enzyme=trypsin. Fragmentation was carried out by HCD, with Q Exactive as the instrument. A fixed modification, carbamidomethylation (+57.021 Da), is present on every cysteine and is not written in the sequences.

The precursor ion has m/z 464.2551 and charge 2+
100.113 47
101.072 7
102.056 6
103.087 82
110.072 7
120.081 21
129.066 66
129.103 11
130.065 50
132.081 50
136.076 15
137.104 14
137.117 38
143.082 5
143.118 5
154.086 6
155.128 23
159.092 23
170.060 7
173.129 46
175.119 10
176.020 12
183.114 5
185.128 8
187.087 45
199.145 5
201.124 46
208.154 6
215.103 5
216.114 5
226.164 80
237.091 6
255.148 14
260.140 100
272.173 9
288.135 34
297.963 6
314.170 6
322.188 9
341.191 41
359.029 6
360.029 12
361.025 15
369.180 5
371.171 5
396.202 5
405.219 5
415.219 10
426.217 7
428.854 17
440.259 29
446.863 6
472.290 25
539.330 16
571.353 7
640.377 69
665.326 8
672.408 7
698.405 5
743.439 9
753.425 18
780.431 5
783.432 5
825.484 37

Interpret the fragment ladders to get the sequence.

With m/z 464.2551 and charge 2+, the precursor has a neutral mass of 926.496 Da.

Stepping through the y ions from the C-terminus, beginning from water plus a proton (19.018):
y1 155.128: +136.110 = K(+8.01)
y2 226.164: +71.036 = A
y3 341.191: +115.027 = D
y4 440.259: +99.068 = V
y5 539.330: +99.071 = V
y6 640.377: +101.047 = T
What is left from the last y ion to MH+: 287.13 = a gap that fits M + R, or T + W (order open)

That gives [gap 287.13]TVVDAK[Label:13C(6)15N(2)]; these steps do not settle the rest.

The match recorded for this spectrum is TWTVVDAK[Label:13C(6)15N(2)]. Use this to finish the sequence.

287.13 Da is TW, whose residues add up to 287.127.
Total: 926.495 Da calculated, 926.496 Da from the precursor.

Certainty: 99%
Peak labels:
- y1+, 155.128
- y2+, 226.164
- y3+, 341.191
- y4+, 440.259
- y5+, 539.330
- y6+, 640.377
- b2+, 288.135
- y1-H2O+, 137.117
- y2-H2O+, 208.154
- y7-NH3++, 405.219
- b3-H2O+, 371.171
- a2+, 260.140
- internal-VVD, 314.170
- internal-TVVD, 415.219
- Imm-W, 159.092